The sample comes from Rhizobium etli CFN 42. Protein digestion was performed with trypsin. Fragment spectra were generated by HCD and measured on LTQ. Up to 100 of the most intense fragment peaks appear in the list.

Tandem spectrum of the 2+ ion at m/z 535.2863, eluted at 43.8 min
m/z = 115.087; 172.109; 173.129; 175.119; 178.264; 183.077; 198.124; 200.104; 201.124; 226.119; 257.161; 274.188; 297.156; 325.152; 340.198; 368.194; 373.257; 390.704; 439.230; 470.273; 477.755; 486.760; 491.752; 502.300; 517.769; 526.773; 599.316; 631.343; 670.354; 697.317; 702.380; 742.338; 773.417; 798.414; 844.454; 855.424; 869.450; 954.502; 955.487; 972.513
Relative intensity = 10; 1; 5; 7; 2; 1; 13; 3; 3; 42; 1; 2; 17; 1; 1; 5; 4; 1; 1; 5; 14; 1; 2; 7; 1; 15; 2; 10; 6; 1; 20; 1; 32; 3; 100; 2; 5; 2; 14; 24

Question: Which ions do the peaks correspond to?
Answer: 172.109 internal QA-CO | 175.119 y1 | 198.124 a2 | 200.104 internal QA | 226.119 b2 | 257.161 y2-NH3 | 274.188 y2 | 297.156 b3 | 340.198 a4 | 368.194 b4 | 373.257 y3 | 439.230 b5 | 477.755 y9-H2O²⁺ | 486.760 y9²⁺ | 502.300 y4 | 526.773 precursor-NH3²⁺ | 631.343 y5 | 697.317 b7 | 702.380 y6 | 773.417 y7 | 844.454 y8 | 954.502 y9-H2O | 955.487 y9-NH3 | 972.513 y9

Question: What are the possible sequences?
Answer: PQAAAEEVVR
P(correct): 0.99

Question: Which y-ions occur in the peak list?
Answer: y1, y2, y3, y4, y5, y6, y7, y8 and y9.

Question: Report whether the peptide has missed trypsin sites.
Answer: Zero.

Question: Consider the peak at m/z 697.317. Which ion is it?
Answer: m/z 697.317 represents b7, namely the first 7 residues (PQAAAEE), charge 1+.

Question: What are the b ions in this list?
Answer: b2, b3, b4, b5 and b7.